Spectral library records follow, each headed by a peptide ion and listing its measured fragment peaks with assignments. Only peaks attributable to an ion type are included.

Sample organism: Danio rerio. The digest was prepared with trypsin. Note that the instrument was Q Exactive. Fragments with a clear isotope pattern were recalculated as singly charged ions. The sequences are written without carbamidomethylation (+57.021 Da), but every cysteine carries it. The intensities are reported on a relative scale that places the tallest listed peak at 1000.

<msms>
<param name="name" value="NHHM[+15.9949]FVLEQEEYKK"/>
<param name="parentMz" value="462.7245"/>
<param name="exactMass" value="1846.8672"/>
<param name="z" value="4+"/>
<productMz>101.071 102.055 110.071 120.081 129.102 130.086 136.076 147.113 215.139 243.133 252.108 275.208 292.166 389.168 404.199 438.273 536.202 567.312 655.276 683.272 696.349 754.346 782.340 807.378 895.420 1024.462</productMz>
<i>190 538 396 500 1000 264 448 409 195 97 139 205 155 179 136 109 277 156 438 529 164 491 856 96 243 166</i>
<label>"immonium Q" "immonium E" "immonium H" "immonium F" "y1-H2O" "y1-NH3" "immonium Y" "y1" "internal-LE-CO" "internal-LE" "b2" "y2" "internal-YK" "b3" "y6-NH3²⁺" "y3" "b4" "y4" "a5" "b5" "y5" "a6" "b6" "y6-NH3" "b7" "b8"</label>
</msms>
Confidence: high